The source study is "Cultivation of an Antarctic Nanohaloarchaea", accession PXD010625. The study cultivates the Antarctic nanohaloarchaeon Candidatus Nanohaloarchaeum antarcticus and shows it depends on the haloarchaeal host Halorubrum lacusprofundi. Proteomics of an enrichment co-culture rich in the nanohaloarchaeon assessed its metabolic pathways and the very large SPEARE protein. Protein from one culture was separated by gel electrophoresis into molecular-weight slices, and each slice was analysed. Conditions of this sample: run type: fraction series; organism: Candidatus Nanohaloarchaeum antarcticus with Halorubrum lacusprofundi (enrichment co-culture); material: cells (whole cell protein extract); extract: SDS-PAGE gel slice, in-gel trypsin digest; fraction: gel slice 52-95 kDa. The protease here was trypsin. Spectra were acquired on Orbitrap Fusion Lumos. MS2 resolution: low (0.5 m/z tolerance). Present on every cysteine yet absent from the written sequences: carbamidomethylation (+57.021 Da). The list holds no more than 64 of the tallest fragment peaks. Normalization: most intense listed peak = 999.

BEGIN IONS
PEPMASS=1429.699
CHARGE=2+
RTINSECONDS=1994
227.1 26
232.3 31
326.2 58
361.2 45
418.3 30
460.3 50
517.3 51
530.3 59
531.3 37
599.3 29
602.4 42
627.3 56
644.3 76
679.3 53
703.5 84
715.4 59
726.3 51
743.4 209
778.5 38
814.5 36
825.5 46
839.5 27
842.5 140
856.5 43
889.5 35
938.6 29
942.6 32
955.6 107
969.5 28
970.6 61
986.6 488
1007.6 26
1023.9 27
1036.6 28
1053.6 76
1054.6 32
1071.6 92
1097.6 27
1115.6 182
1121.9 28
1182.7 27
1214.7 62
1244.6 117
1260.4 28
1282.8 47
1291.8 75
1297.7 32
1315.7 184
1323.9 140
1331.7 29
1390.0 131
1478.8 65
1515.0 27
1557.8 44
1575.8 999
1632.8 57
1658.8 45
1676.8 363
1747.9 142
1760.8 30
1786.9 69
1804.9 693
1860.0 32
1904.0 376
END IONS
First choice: LVPEVGM(ox)NVVGATPYAEEPGETAAVEGR
Probability correct: 0.99
Runners-up: n/a
Chemical formula: C123H196N32O44S; Matched intensity: 71%
Fragment ions: y2 = 232.3; y3 = 361.2; y4 = 460.3; y6 = 602.4; y7 = 703.5; y9 = 889.5; y10 = 986.6; y11 = 1115.6; y12 = 1244.6; y13 = 1315.7; y14 = 1478.8; y15 = 1575.8; y16 = 1676.8; y17 = 1747.9; y18 = 1804.9; y19 = 1904.0; y26^2+ = 1323.9; b8 = 856.5; b9 = 955.6; b10 = 1054.6; b12 = 1182.7; y8-H2O = 814.5; y10-NH3 = 969.5; y11-H2O = 1097.6; y13-H2O = 1297.7; y15-H2O = 1557.8; y16-H2O = 1658.8; y18-H2O = 1786.9; b8-NH3 = 839.5; b9-NH3 = 938.6; b10-H2O = 1036.6